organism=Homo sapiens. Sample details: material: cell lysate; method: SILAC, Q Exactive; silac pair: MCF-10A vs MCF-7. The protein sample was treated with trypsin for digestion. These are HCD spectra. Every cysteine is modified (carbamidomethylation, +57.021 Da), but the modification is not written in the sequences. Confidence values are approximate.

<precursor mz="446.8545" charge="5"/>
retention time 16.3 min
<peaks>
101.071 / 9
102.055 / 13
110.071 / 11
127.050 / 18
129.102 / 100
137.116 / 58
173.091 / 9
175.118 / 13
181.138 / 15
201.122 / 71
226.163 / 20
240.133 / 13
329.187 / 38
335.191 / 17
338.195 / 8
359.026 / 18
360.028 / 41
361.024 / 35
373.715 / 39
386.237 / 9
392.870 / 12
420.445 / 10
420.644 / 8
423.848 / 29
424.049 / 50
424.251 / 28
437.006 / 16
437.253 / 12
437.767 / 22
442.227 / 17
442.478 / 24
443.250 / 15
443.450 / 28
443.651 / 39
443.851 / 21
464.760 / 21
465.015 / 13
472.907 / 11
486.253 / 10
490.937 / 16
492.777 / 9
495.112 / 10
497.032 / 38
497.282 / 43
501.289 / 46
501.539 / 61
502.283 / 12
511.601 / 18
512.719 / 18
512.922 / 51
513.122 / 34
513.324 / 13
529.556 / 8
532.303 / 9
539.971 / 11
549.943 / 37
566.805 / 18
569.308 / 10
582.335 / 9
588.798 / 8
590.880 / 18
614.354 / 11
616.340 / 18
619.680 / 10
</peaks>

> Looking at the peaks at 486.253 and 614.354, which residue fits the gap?
The spacing comes out at 128.101. That corresponds to lysine (K), residue mass 128.095.

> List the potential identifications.
DLKEKKEKVEEKASRKER, firm, 99%

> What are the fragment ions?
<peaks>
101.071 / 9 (unknown)
102.055 / 13 (imm. E)
110.071 / 11 (unknown)
127.050 / 18 (unknown)
129.102 / 100 (unknown)
137.116 / 58 (unknown)
173.091 / 9 (unknown)
175.118 / 13 (y1+)
181.138 / 15 (unknown)
201.122 / 71 (a2+)
226.163 / 20 (unknown)
240.133 / 13 (unknown)
329.187 / 38 (unknown)
335.191 / 17 (y8+++)
338.195 / 8 (y5++)
359.026 / 18 (unknown)
360.028 / 41 (unknown)
361.024 / 35 (unknown)
373.715 / 39 (y6++)
386.237 / 9 (int KEK)
392.870 / 12 (unknown)
420.445 / 10 (unknown)
420.644 / 8 (unknown)
423.848 / 29 (y17^5)
424.049 / 50 (y17^5 isotope)
424.251 / 28 (y17^5 2nd isotope)
437.006 / 16 (unknown)
437.253 / 12 (unknown)
437.767 / 22 (y7++)
442.227 / 17 (unknown)
442.478 / 24 (unknown)
443.250 / 15 (precursor-H2O^5)
443.450 / 28 (precursor-NH3^5)
443.651 / 39 (precursor-NH3^5 isotope)
443.851 / 21 (precursor-NH3^5 2nd isotope)
464.760 / 21 (unknown)
465.015 / 13 (unknown)
472.907 / 11 (unknown)
486.253 / 10 (b4+)
490.937 / 16 (unknown)
492.777 / 9 (unknown)
495.112 / 10 (unknown)
497.032 / 38 (unknown)
497.282 / 43 (unknown)
501.289 / 46 (unknown)
501.539 / 61 (unknown)
502.283 / 12 (y8++)
511.601 / 18 (unknown)
512.719 / 18 (unknown)
512.922 / 51 (unknown)
513.122 / 34 (unknown)
513.324 / 13 (unknown)
529.556 / 8 (unknown)
532.303 / 9 (unknown)
539.971 / 11 (unknown)
549.943 / 37 (unknown)
566.805 / 18 (y9++)
569.308 / 10 (unknown)
582.335 / 9 (y14+++)
588.798 / 8 (unknown)
590.880 / 18 (unknown)
614.354 / 11 (b5+)
616.340 / 18 (y10++)
619.680 / 10 (unknown)
</peaks>